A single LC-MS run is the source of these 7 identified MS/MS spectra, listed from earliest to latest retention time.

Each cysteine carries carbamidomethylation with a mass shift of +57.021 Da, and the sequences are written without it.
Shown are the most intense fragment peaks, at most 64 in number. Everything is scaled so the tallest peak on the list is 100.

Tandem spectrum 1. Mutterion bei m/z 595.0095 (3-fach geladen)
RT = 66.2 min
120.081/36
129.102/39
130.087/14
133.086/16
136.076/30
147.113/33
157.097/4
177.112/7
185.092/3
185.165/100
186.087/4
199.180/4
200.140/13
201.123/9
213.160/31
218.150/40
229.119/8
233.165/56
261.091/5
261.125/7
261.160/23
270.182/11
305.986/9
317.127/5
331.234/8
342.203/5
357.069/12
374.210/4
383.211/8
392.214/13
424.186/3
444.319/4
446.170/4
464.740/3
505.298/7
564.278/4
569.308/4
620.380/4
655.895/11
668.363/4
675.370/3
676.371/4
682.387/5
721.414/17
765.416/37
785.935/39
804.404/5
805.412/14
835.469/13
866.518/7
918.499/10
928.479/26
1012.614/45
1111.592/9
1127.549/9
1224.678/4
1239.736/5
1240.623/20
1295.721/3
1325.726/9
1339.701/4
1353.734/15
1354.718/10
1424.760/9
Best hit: IVEMANIPSREVLIAK (confidence 99%)
Elemental formula: C79H139N21O23S | Backbone bonds with an ion: 11 of 15 | Neutral mass: 1782.007 Da
Interpreted peaks:
120.081/36 "unknown"
129.102/39 "y1-H2O"
130.087/14 "y1-NH3"
133.086/16 "unknown"
136.076/30 "unknown"
147.113/33 "y1"
157.097/4 "int. PS-CO"
177.112/7 "unknown"
185.092/3 "int. PS"
185.165/100 "a2"
186.087/4 "int. AN"
199.180/4 "unknown"
200.140/13 "y2-H2O"
201.123/9 "y2-NH3"
213.160/31 "b2"
218.150/40 "y2"
229.119/8 "int. VE"
233.165/56 "unknown"
261.091/5 "int. EM"
261.125/7 "unknown"
261.160/23 "unknown"
270.182/11 "unknown"
305.986/9 "unknown"
317.127/5 "int. MAN"
331.234/8 "y3"
342.203/5 "b3"
357.069/12 "unknown"
374.210/4 "unknown"
383.211/8 "unknown"
392.214/13 "unknown"
424.186/3 "unknown"
444.319/4 "y4"
446.170/4 "int. EMAN"
464.740/3 "unknown"
505.298/7 "unknown"
564.278/4 "unknown"
569.308/4 "int. PSREV"
620.380/4 "y11++"
655.895/11 "y12++"
668.363/4 "unknown"
675.370/3 "unknown"
676.371/4 "unknown"
682.387/5 "int. PSREVL"
721.414/17 "y13++"
765.416/37 "unknown"
785.935/39 "y14++"
804.404/5 "unknown"
805.412/14 "unknown"
835.469/13 "y15++"
866.518/7 "unknown"
918.499/10 "unknown"
928.479/26 "unknown"
1012.614/45 "y9"
1111.592/9 "b10"
1127.549/9 "unknown"
1224.678/4 "unknown"
1239.736/5 "y11"
1240.623/20 "unknown"
1295.721/3 "unknown"
1325.726/9 "unknown"
1339.701/4 "b12"
1353.734/15 "unknown"
1354.718/10 "unknown"
1424.760/9 "unknown"

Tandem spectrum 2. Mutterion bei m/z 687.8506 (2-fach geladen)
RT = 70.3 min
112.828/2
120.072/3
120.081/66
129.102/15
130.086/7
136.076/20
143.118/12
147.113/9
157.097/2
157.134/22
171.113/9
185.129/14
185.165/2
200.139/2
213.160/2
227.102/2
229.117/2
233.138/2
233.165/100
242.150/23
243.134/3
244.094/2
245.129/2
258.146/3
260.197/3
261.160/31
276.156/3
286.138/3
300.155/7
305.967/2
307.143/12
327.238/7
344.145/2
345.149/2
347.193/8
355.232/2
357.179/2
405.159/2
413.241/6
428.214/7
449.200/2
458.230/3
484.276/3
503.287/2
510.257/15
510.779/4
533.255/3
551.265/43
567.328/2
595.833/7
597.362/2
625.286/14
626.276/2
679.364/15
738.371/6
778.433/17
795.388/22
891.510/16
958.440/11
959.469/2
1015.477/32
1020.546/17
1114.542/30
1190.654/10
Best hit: FIVGYGIDYAEK (confidence 99%)
Elemental formula: C66H95N13O19 | Backbone bonds with an ion: 9 of 11 | Neutral mass: 1373.687 Da
Interpreted peaks:
112.828/2 "unknown"
120.072/3 "unknown"
120.081/66 "immonium F"
129.102/15 "y1-H2O"
130.086/7 "y1-NH3"
136.076/20 "immonium Y"
143.118/12 "int. GI-CO"
147.113/9 "y1"
157.097/2 "int. VG"
157.134/22 "unknown"
171.113/9 "int. GI"
185.129/14 "unknown"
185.165/2 "int. IV-CO"
200.139/2 "unknown"
213.160/2 "int. IV"
227.102/2 "unknown"
229.117/2 "int. ID"
233.138/2 "unknown"
233.165/100 "a2"
242.150/23 "unknown"
243.134/3 "unknown"
244.094/2 "unknown"
245.129/2 "unknown"
258.146/3 "y2-H2O"
260.197/3 "unknown"
261.160/31 "b2"
276.156/3 "y2"
286.138/3 "unknown"
300.155/7 "unknown"
305.967/2 "unknown"
307.143/12 "unknown"
327.238/7 "unknown"
344.145/2 "unknown"
345.149/2 "unknown"
347.193/8 "y3"
355.232/2 "unknown"
357.179/2 "unknown"
405.159/2 "unknown"
413.241/6 "unknown"
428.214/7 "unknown"
449.200/2 "unknown"
458.230/3 "unknown"
484.276/3 "unknown"
503.287/2 "unknown"
510.257/15 "y4"
510.779/4 "unknown"
533.255/3 "unknown"
551.265/43 "unknown"
567.328/2 "unknown"
595.833/7 "unknown"
597.362/2 "unknown"
625.286/14 "y5"
626.276/2 "unknown"
679.364/15 "unknown"
738.371/6 "y6"
778.433/17 "unknown"
795.388/22 "y7"
891.510/16 "unknown"
958.440/11 "unknown"
959.469/2 "unknown"
1015.477/32 "y9"
1020.546/17 "unknown"
1114.542/30 "y10"
1190.654/10 "unknown"
Further peaks fit a co-eluting peptide: ALGLEIVKPFCK/2 at m/z 687.89, with 185.129 b2; 242.150 b3; 307.143 y2; 355.232 b4; 484.276 b5; 551.265 y4; 597.362 b6; 679.364 y5; 778.433 y6; 891.510 y7

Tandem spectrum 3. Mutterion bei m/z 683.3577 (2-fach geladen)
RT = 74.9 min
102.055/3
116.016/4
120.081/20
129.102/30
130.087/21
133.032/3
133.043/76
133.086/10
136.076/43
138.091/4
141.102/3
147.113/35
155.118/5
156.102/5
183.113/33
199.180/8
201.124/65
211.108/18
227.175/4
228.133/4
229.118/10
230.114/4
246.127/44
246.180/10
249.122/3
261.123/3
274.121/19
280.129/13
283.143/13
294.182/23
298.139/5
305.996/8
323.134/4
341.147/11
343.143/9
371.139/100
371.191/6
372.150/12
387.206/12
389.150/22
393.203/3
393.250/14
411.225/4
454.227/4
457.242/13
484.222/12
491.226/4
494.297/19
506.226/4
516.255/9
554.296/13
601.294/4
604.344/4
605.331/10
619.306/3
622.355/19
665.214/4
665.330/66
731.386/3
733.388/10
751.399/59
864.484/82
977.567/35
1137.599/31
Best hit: EVCLLEQTFVK (confidence 99%)
Elemental formula: C61H100N14O19S | Backbone bonds with an ion: 9 of 10 | Neutral mass: 1364.701 Da
Interpreted peaks:
102.055/3 "a1"
116.016/4 "unknown"
120.081/20 "immonium F"
129.102/30 "y1-H2O"
130.087/21 "y1-NH3"
133.032/3 "unknown"
133.043/76 "immonium C(cam)"
133.086/10 "unknown"
136.076/43 "unknown"
138.091/4 "unknown"
141.102/3 "unknown"
147.113/35 "y1"
155.118/5 "unknown"
156.102/5 "unknown"
183.113/33 "unknown"
199.180/8 "int. LL-CO"
201.124/65 "a2"
211.108/18 "b2-H2O"
227.175/4 "int. LL"
228.133/4 "unknown"
229.118/10 "b2"
230.114/4 "int. QT"
246.127/44 "int. CL-CO"
246.180/10 "y2"
249.122/3 "int. TF"
261.123/3 "unknown"
274.121/19 "int. CL"
280.129/13 "unknown"
283.143/13 "unknown"
294.182/23 "unknown"
298.139/5 "unknown"
305.996/8 "unknown"
323.134/4 "unknown"
341.147/11 "unknown"
343.143/9 "unknown"
371.139/100 "b3-H2O"
371.191/6 "int. LEQ"
372.150/12 "unknown"
387.206/12 "int. CLL"
389.150/22 "b3"
393.203/3 "unknown"
393.250/14 "y3"
411.225/4 "unknown"
454.227/4 "unknown"
457.242/13 "unknown"
484.222/12 "b4-H2O"
491.226/4 "unknown"
494.297/19 "y4"
506.226/4 "int. EQTF"
516.255/9 "unknown"
554.296/13 "unknown"
601.294/4 "unknown"
604.344/4 "y5-H2O"
605.331/10 "y5-NH3"
619.306/3 "unknown"
622.355/19 "y5"
665.214/4 "unknown"
665.330/66 "unknown"
731.386/3 "unknown"
733.388/10 "y6-H2O"
751.399/59 "y6"
864.484/82 "y7"
977.567/35 "y8"
1137.599/31 "y9"

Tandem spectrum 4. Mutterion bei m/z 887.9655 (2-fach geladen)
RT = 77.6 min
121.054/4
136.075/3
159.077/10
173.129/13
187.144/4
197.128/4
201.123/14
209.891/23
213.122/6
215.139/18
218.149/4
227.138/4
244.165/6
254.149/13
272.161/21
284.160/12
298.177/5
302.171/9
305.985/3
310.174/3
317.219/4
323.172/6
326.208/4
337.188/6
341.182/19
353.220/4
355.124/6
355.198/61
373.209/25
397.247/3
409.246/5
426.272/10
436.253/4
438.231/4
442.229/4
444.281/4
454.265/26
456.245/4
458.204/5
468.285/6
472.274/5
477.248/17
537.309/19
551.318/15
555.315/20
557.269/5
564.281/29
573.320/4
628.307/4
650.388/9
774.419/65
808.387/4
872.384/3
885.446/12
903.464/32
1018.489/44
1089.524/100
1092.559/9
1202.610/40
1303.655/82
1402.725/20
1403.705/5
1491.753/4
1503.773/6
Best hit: TGITVTIADEPLSCVAK (confidence 99%)
Elemental formula: C76H131N19O27S | Backbone bonds with an ion: 13 of 16 | Neutral mass: 1773.916 Da
Interpreted peaks:
121.054/4 "unknown"
136.075/3 "unknown"
159.077/10 "b2"
173.129/13 "unknown"
187.144/4 "int. IT-CO"
197.128/4 "int. IT-H2O"
201.123/14 "y2-NH3"
209.891/23 "unknown"
213.122/6 "unknown"
215.139/18 "int. IT"
218.149/4 "y2"
227.138/4 "unknown"
244.165/6 "a3"
254.149/13 "b3-H2O"
272.161/21 "b3"
284.160/12 "int. TVT-H2O"
298.177/5 "int. PLS"
302.171/9 "int. TVT"
305.985/3 "unknown"
310.174/3 "unknown"
317.219/4 "y3"
323.172/6 "unknown"
326.208/4 "unknown"
337.188/6 "unknown"
341.182/19 "unknown"
353.220/4 "unknown"
355.124/6 "unknown"
355.198/61 "b4-H2O"
373.209/25 "b4"
397.247/3 "unknown"
409.246/5 "unknown"
426.272/10 "unknown"
436.253/4 "unknown"
438.231/4 "unknown"
442.229/4 "unknown"
444.281/4 "a5"
454.265/26 "b5-H2O"
456.245/4 "unknown"
458.204/5 "int. PLSC"
468.285/6 "unknown"
472.274/5 "b5"
477.248/17 "y4"
537.309/19 "unknown"
551.318/15 "unknown"
555.315/20 "b6-H2O"
557.269/5 "unknown"
564.281/29 "y5"
573.320/4 "b6"
628.307/4 "unknown"
650.388/9 "unknown"
774.419/65 "y7"
808.387/4 "unknown"
872.384/3 "unknown"
885.446/12 "y8-H2O"
903.464/32 "y8"
1018.489/44 "y9"
1089.524/100 "y10"
1092.559/9 "unknown"
1202.610/40 "y11"
1303.655/82 "y12"
1402.725/20 "y13"
1403.705/5 "unknown"
1491.753/4 "unknown"
1503.773/6 "y14"

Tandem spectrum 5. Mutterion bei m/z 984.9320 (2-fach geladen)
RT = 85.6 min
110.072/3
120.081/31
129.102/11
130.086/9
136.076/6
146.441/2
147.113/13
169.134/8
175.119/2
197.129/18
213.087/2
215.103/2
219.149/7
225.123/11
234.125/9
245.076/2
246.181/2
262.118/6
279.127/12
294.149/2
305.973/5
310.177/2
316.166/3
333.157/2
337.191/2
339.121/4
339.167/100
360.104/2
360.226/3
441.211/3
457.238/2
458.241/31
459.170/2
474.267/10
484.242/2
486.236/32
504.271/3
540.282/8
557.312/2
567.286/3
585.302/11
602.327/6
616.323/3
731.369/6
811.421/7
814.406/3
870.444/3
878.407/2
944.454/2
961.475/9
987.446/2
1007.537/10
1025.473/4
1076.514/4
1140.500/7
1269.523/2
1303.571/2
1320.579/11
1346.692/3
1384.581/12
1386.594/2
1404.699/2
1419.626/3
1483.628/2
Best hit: [Gln->pyro-Glu]-QINFVDEDFM[Oxidation]EQNNVK (confidence 99%)
Elemental formula: C85H125N21O31S | Backbone bonds with an ion: 13 of 15 | Neutral mass: 1967.849 Da
Interpreted peaks:
110.072/3 "unknown"
120.081/31 "immonium F"
129.102/11 "y1-H2O"
130.086/9 "y1-NH3"
136.076/6 "unknown"
146.441/2 "unknown"
147.113/13 "y1"
169.134/8 "unknown"
175.119/2 "unknown"
197.129/18 "a2"
213.087/2 "unknown"
215.103/2 "int. VD"
219.149/7 "unknown"
225.123/11 "b2"
234.125/9 "int. NF-CO"
245.076/2 "int. DE"
246.181/2 "y2"
262.118/6 "int. NF"
279.127/12 "unknown"
294.149/2 "unknown"
305.973/5 "unknown"
310.177/2 "unknown"
316.166/3 "unknown"
333.157/2 "unknown"
337.191/2 "unknown"
339.121/4 "unknown"
339.167/100 "b3"
360.104/2 "int. DED"
360.226/3 "y3"
441.211/3 "unknown"
457.238/2 "y4-NH3"
458.241/31 "a4"
459.170/2 "int. VDED"
474.267/10 "y4"
484.242/2 "unknown"
486.236/32 "b4"
504.271/3 "unknown"
540.282/8 "unknown"
557.312/2 "a5"
567.286/3 "unknown"
585.302/11 "b5"
602.327/6 "y5"
616.323/3 "unknown"
731.369/6 "y6"
811.421/7 "unknown"
814.406/3 "y7-CH4SO"
870.444/3 "unknown"
878.407/2 "y7"
944.454/2 "unknown"
961.475/9 "y8-CH4SO"
987.446/2 "unknown"
1007.537/10 "unknown"
1025.473/4 "y8"
1076.514/4 "unknown"
1140.500/7 "y9"
1269.523/2 "unknown"
1303.571/2 "unknown"
1320.579/11 "y11-CH4SO"
1346.692/3 "unknown"
1384.581/12 "y11"
1386.594/2 "unknown"
1404.699/2 "unknown"
1419.626/3 "unknown"
1483.628/2 "y12"

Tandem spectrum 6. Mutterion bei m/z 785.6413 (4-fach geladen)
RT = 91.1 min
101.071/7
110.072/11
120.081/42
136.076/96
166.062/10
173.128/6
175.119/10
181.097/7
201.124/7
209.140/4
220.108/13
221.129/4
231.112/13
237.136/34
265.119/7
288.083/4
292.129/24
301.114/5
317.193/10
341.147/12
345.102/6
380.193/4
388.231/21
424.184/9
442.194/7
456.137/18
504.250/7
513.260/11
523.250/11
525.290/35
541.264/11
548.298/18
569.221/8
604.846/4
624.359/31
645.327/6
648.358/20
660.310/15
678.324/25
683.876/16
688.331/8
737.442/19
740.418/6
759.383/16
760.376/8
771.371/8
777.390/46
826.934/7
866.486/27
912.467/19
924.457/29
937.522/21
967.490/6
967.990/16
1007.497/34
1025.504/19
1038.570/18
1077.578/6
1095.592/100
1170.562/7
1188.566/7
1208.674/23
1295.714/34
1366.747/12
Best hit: VHPENTVFTYQGDGDLASIGTAEIVHAAAR (confidence 99%)
Elemental formula: C137H211N39O46 | Backbone bonds with an ion: 21 of 29 | Neutral mass: 3138.536 Da
Interpreted peaks:
101.071/7 "immonium Q"
110.072/11 "immonium H"
120.081/42 "immonium F"
136.076/96 "immonium Y"
166.062/10 "unknown"
173.128/6 "int. TV-CO"
175.119/10 "y1"
181.097/7 "unknown"
201.124/7 "int. TV"
209.140/4 "a2"
220.108/13 "unknown"
221.129/4 "unknown"
231.112/13 "unknown"
237.136/34 "b2"
265.119/7 "int. TY"
288.083/4 "int. DGD"
292.129/24 "int. YQ"
301.114/5 "int. QGD"
317.193/10 "y3"
341.147/12 "int. PEN"
345.102/6 "int. GDGD"
380.193/4 "b7-H2O++"
388.231/21 "y4"
424.184/9 "unknown"
442.194/7 "int. PENT"
456.137/18 "unknown"
504.250/7 "b9-H2O++"
513.260/11 "b9++"
523.250/11 "unknown"
525.290/35 "y5"
541.264/11 "int. PENTV"
548.298/18 "y11++"
569.221/8 "unknown"
604.846/4 "y12++"
624.359/31 "y6"
645.327/6 "unknown"
648.358/20 "y13++"
660.310/15 "b6-H2O"
678.324/25 "b6"
683.876/16 "y14++"
688.331/8 "int. PENTVF"
737.442/19 "y7"
740.418/6 "y15++"
759.383/16 "b7-H2O"
760.376/8 "unknown"
771.371/8 "unknown"
777.390/46 "b7"
826.934/7 "unknown"
866.486/27 "y8"
912.467/19 "y19++"
924.457/29 "b8"
937.522/21 "y9"
967.490/6 "y20-H2O++"
967.990/16 "y20-NH3++"
1007.497/34 "b9-H2O"
1025.504/19 "b9"
1038.570/18 "y10"
1077.578/6 "y11-H2O"
1095.592/100 "y11"
1170.562/7 "b10-H2O"
1188.566/7 "b10"
1208.674/23 "y12"
1295.714/34 "y13"
1366.747/12 "y14"

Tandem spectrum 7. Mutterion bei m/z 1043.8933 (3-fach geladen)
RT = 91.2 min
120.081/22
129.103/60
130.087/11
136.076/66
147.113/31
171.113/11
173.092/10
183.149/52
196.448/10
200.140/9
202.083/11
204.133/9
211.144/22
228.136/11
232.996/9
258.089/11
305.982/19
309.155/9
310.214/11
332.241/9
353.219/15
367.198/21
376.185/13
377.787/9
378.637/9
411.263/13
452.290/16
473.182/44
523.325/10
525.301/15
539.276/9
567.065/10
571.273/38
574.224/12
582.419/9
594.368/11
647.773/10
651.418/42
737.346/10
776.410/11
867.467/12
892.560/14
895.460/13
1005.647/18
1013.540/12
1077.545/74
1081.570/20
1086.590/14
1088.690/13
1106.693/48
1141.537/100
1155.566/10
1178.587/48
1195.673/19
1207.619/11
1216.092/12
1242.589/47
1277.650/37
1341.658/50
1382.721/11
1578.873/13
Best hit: VAKPVGVVAAITPCTNPIVTPM[Oxidation]SNAM[Oxidation]FALK (confidence 90%)
Elemental formula: C139H233N35O40S3 | Backbone bonds with an ion: 11 of 29 | Neutral mass: 3128.658 Da
Interpreted peaks:
120.081/22 "immonium F"
129.103/60 "y1-H2O"
130.087/11 "y1-NH3"
136.076/66 "unknown"
147.113/31 "y1"
171.113/11 "b2"
173.092/10 "unknown"
183.149/52 "unknown"
196.448/10 "unknown"
200.140/9 "unknown"
202.083/11 "unknown"
204.133/9 "unknown"
211.144/22 "unknown"
228.136/11 "unknown"
232.996/9 "unknown"
258.089/11 "unknown"
305.982/19 "unknown"
309.155/9 "unknown"
310.214/11 "int. PIV"
332.241/9 "unknown"
353.219/15 "int. PVGV"
367.198/21 "unknown"
376.185/13 "unknown"
377.787/9 "unknown"
378.637/9 "unknown"
411.263/13 "b9++"
452.290/16 "int. PVGVV"
473.182/44 "int. PCTN"
523.325/10 "int. PVGVVA"
525.301/15 "unknown"
539.276/9 "y10-CH4SO++"
567.065/10 "unknown"
571.273/38 "y10++"
574.224/12 "unknown"
582.419/9 "unknown"
594.368/11 "unknown"
647.773/10 "unknown"
651.418/42 "b7"
737.346/10 "unknown"
776.410/11 "unknown"
867.467/12 "unknown"
892.560/14 "b10"
895.460/13 "unknown"
1005.647/18 "b11"
1013.540/12 "unknown"
1077.545/74 "y10-CH4SO"
1081.570/20 "unknown"
1086.590/14 "unknown"
1088.690/13 "b12-H2O"
1106.693/48 "b12"
1141.537/100 "y10"
1155.566/10 "unknown"
1178.587/48 "y11-CH4SO"
1195.673/19 "unknown"
1207.619/11 "unknown"
1216.092/12 "unknown"
1242.589/47 "y11"
1277.650/37 "y12-CH4SO"
1341.658/50 "y12"
1382.721/11 "unknown"
1578.873/13 "b16"

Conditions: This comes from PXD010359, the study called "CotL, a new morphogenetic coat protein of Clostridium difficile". Source species: Clostridioides difficile 630. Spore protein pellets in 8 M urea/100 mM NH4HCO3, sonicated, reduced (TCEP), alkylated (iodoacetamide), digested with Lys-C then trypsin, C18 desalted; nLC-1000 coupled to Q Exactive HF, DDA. Sample conditions: strain: 630; material: spores; extract: total spore proteins, urea 8 M. The digest was prepared with trypsin. Instrument and fragmentation method: Q Exactive HF, HCD.